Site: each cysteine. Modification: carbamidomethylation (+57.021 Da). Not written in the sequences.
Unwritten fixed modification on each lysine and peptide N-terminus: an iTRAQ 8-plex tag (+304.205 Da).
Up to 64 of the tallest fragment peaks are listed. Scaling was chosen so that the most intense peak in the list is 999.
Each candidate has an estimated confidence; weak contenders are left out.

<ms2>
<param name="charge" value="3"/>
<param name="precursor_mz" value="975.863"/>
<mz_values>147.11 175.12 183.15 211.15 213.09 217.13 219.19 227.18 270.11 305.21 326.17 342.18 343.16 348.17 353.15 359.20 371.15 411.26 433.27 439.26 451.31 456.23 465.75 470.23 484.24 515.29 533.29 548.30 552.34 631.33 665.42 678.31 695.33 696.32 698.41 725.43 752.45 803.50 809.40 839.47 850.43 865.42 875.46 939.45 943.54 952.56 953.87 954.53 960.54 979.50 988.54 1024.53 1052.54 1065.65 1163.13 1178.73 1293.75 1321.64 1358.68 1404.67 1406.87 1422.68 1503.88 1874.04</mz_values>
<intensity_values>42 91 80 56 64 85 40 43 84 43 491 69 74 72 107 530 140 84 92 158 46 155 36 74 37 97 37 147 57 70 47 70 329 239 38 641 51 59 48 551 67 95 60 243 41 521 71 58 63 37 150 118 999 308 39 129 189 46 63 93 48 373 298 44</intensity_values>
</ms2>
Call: QDM(+15.99)PFLPDGTPLDILLNPLGVPSR - very strong, 99%
Formula: C125[13C]7H213N32[15N]O39S
Calculated monoisotopic mass: 2924.5624 Da
Share of listed intensity explained: 77%
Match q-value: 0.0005
Protein match: DNA-directed RNA polymerase subunit beta (rpoB, A0T0D7)
Position in protein: 1132-1155
Measured neutral mass: 2924.567 Da
Order not fixed by the main ion series: P4-F5, P7-G9, P11-L12, P18-L19, G20-V21, P22-S23
Peak assignments: 175.12 (y1), 183.15 (int LP-CO), 211.15 (int LP), 213.09 (int PD), 227.18 (int IL), 270.11 (int PDG), 326.17 (int LPD), 342.18 (y3-NH3), 359.20 (y3), 371.15 (int PDGT), 433.27 (b1), 439.26 (int PLDI), 515.29 (y5), 548.30 (b2), 678.31 (b3-NH3), 695.33 (b3), 725.43 (y7), 752.45 (y14++), 839.47 (y8), 939.45 (b5), 952.56 (y9), 954.53 (precursor-CH4SO+++), 988.54 (b6-CH4SO), 1052.54 (b6), 1065.65 (y10), 1178.73 (y11), 1293.75 (y12), 1321.64 (b9), 1404.67 (b10-H2O), 1422.68 (b10), 1503.88 (y14), 1874.04 (y18)

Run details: Derived from Phaeodactylum tricornutum. Cleaved with trypsin. The measurements were made on LTQ Orbitrap Velos.